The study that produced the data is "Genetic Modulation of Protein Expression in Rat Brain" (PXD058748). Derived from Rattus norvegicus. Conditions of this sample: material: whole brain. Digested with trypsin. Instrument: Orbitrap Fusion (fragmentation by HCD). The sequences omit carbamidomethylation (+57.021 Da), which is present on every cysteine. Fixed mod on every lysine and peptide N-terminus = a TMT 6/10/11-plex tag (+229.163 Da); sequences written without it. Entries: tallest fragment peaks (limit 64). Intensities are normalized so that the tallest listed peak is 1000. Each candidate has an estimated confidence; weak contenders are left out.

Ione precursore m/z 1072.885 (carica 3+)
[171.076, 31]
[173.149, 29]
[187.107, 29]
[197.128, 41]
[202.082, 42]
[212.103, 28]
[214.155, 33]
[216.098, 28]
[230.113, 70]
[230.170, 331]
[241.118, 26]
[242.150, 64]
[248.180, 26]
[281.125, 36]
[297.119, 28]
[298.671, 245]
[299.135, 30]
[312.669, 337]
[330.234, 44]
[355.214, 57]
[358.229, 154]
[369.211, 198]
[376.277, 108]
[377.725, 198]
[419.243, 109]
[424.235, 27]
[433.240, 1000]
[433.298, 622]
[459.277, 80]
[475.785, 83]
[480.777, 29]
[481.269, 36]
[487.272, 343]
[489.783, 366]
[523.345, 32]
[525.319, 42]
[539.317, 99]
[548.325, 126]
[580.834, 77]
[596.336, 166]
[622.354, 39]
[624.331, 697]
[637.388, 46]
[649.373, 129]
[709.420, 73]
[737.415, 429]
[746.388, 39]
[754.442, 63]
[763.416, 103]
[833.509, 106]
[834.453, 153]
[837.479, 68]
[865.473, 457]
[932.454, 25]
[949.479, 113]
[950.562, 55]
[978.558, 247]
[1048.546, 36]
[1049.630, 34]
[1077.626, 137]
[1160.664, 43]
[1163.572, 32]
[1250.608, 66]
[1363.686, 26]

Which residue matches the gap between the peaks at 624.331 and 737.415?
A residue mass of 113.084, that of leucine or isoleucine (L/I), matches the observed gap of 113.084.

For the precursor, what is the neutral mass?
Evaluating 3 × (m/z − 1.00728) gives 3215.633 Da.

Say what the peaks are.
int NS at 202.08 | int TQ-H2O at 212.10 | int LQ-CO at 214.16 | int TN at 216.10 | int TQ at 230.11 | cleaved tag at 230.17 | int LQ at 242.15 | b3^2+ at 312.67 | a1 at 330.23 | b1 at 358.23 | b4^2+ at 369.21 | y1 at 376.28 | b5-H2O^2+ at 424.24 | b5^2+ at 433.24 | y2 at 433.30 | a2 at 459.28 | b6-H2O^2+ at 480.78 | b6-NH3^2+ at 481.27 | b2 at 487.27 | b6^2+ at 489.78 | b7^2+ at 539.32 | y3 at 548.33 | b8-H2O^2+ at 580.83 | a3 at 596.34 | b3 at 624.33 | y4 at 649.37 | a4 at 709.42 | b4 at 737.42 | y5 at 763.42 | y6 at 834.45 | a5 at 837.48 | b5 at 865.47 | y7-NH3 at 932.45 | y7 at 949.48 | a6 at 950.56 | b6 at 978.56 | y8 at 1048.55 | a7 at 1049.63 | b7 at 1077.63 | b8-H2O at 1160.66 | y9 at 1163.57 | y10 at 1250.61 | y11 at 1363.69

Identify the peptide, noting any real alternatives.
QEHLQLVTTNSGSTQLSDVDANTDGK
Confidence in the match: secure
Other candidates: none close

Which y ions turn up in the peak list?
y1, y2, y3, y4, y5, y6, y7, y8, y9, y10 and y11.

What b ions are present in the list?
b1, b2, b3, b4, b5, b6 and b7.

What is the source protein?
TP53-binding protein 1 (Tp53bp1, F1M842), residues 195 to 220.

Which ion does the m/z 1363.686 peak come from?
m/z 1363.686 represents y11, namely the last 11 residues (LSDVDANTDGK), charge 1+.